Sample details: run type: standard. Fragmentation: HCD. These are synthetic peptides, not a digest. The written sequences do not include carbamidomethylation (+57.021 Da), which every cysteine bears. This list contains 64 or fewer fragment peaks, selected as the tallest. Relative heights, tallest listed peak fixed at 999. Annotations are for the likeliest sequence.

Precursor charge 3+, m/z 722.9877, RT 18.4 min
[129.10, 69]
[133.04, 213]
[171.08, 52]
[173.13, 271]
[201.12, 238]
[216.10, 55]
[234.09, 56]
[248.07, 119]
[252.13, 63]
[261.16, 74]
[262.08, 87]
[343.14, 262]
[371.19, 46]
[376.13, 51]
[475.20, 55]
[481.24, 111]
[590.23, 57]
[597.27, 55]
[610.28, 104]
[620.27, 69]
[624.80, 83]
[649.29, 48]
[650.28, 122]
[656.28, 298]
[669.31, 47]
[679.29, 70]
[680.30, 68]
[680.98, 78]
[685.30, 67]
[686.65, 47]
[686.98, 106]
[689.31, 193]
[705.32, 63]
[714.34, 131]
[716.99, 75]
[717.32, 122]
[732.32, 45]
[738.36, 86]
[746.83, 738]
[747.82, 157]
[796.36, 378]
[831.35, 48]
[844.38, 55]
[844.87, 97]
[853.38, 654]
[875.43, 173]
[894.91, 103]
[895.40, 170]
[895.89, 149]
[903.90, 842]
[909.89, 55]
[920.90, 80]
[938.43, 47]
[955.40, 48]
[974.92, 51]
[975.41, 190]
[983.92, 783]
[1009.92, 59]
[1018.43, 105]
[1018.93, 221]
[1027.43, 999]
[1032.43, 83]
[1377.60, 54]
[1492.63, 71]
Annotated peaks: y2 +NK = 261.16, y4 +GY = 481.24, y5 +E = 610.28, y7 +HK = 875.43, y11 2+ = 689.31, y12 2+ +D = 746.83, y13 2+ +V = 796.36, y14 2+ +N = 853.38, y15 2+ +T = 903.90, y16 2+ +C = 983.92, y16 3+ = 656.28, y17 2+ +S = 1027.43, b2 +IS = 201.12, y1-H2O = 129.10, y11-H2O 2+ = 680.30, y14-H2O 2+ = 844.38, y14-NH3 2+ = 844.87, y15-H2O 2+ = 894.91, y16-H2O 2+ = 974.92, y16-NH3 2+ = 975.41, y17-H2O 2+ = 1018.43, y17-NH3 2+ = 1018.93, b3-H2O = 343.14, a2 = 173.13, p-H2O 3+ = 716.99, p-NH3 3+ = 717.32, internal TN = 216.10, internal CT-CO = 234.09, internal SC = 248.07, internal CT = 262.08, internal CTN = 376.13, internal CTNV = 475.20, imm(C(cam)) = 133.04
Best hit: ISCTNVDECNVHKEGYNK
Est. probability: 0.99
Modified residues: only the fixed ones
Theoretical neutral mass: 2165.9470 Da
Share of listed intensity explained: 77%
Bonds covered: 11 of 17
Order taken from the database: E8-V11, H12-K13, G15-Y16, N17-K18